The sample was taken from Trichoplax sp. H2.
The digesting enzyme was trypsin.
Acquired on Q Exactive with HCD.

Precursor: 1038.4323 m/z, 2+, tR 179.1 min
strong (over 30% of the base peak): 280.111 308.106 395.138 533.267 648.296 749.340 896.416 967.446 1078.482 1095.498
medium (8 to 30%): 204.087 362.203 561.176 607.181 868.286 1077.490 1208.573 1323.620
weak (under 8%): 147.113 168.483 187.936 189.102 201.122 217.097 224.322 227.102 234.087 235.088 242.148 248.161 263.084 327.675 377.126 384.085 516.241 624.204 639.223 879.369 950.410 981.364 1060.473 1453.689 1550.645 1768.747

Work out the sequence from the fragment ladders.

The precursor is at m/z 1038.4323, its charge is 2+, and its neutral mass is 2074.850 Da.

Reading from the C-terminal end, the y series starts at water plus a proton (19.018):
y1 147.113: +128.095 = K
y2 248.161: +101.048 = T
y3 362.203: +114.042 = N
y5 533.267: +171.064 = a gap consistent with G + N
y6 648.296: +115.029 = D
y7 749.340: +101.044 = T
y8 896.416: +147.076 = F
y9 967.446: +71.030 = A
y10 1095.498: +128.052 = Q
y11 1208.573: +113.075 = L/I
y12 1323.620: +115.047 = D
y 1768.747: +445.127 = a stretch that the mass alone does not identify
Beyond the last y ion, up to the whole peptide (MH+): 307.11 = a gap consistent with C(+57.02) + F

We read the b series from the N-terminus, starting from a proton (1.007):
b2 308.106: +307.099 = a gap consistent with C(+57.02) + F
b3 395.138: +87.032 = S
b5 624.204: +229.066 = a gap consistent with D + N
b7 868.286: +244.082 = a gap consistent with D + E, or M(+15.99) + P
b8 981.364: +113.078 = L/I

Given the precursor mass, the b ion at 624.204 and the y ion at 1323.620 break bonds that are 129.04 apart: E

Reading, N- to C-terminus: [gap 307.099]S[gap 229.066]EDLQAFTD[gap 171.064]NTK (unresolved stretches are given as masses). L = Leu or Ile.

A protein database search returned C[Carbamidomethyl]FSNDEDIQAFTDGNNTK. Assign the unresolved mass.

- C[Carbamidomethyl]F: calculated 307.099, observed 307.099
- ND: calculated 229.070, observed 229.066
- GN: calculated 171.064, observed 171.064
Total: 2074.854 Da calculated, 2074.850 Da from the precursor.

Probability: 0.99
Peak assignments:
| m/z | ion |
|---|---|
| 147.113 | y1+ |
| 242.148 | int(IQ) |
| 248.161 | y2+ |
| 280.111 | a2+ |
| 308.106 | b2+ |
| 362.203 | y3+ |
| 377.126 | b3-H2O+ |
| 395.138 | b3+ |
| 516.241 | y5-NH3+ |
| 533.267 | y5+ |
| 607.181 | b5-NH3+ |
| 624.204 | b5+ |
| 648.296 | y6+ |
| 749.340 | y7+ |
| 868.286 | b7+ |
| 879.369 | y8-NH3+ |
| 896.416 | y8+ |
| 950.410 | y9-NH3+ |
| 967.446 | y9+ |
| 981.364 | b8+ |
| 1077.490 | y10-H2O+ |
| 1078.482 | y10-NH3+ |
| 1095.498 | y10+ |
| 1208.573 | y11+ |
| 1323.620 | y12+ |
| 1550.645 | y14-NH3+ |
| 1768.747 | y16+ |